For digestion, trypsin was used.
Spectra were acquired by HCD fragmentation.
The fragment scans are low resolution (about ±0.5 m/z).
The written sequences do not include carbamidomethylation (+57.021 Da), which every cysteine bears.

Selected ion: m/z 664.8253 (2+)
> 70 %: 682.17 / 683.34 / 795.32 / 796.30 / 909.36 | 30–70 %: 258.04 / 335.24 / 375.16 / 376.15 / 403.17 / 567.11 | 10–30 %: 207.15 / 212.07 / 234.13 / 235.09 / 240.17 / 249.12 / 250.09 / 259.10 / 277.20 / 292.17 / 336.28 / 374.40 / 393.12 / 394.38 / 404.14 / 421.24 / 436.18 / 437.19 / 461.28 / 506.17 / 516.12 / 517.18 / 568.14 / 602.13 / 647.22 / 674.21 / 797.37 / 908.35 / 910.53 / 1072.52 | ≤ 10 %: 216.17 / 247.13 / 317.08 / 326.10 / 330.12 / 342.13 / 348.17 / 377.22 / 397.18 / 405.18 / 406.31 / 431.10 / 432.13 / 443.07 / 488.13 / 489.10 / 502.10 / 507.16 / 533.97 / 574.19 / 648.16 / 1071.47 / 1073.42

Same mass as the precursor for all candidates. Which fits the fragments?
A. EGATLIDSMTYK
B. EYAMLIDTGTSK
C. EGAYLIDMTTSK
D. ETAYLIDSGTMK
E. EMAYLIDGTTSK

Selected: C, EGAYLIDMTTSK.

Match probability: 99%
Fragment annotation:
y2: 234.13
y3: 335.24
y4: 436.18
y5: 567.11
y6: 682.17
y7: 795.32
y8: 908.35
y9: 1071.47
b3: 258.04
b4: 421.24
b6: 647.22
y3-H2O: 317.08
b3-H2O: 240.17
b4-H2O: 403.17
b5-H2O: 516.12
a4: 393.12
a5: 506.17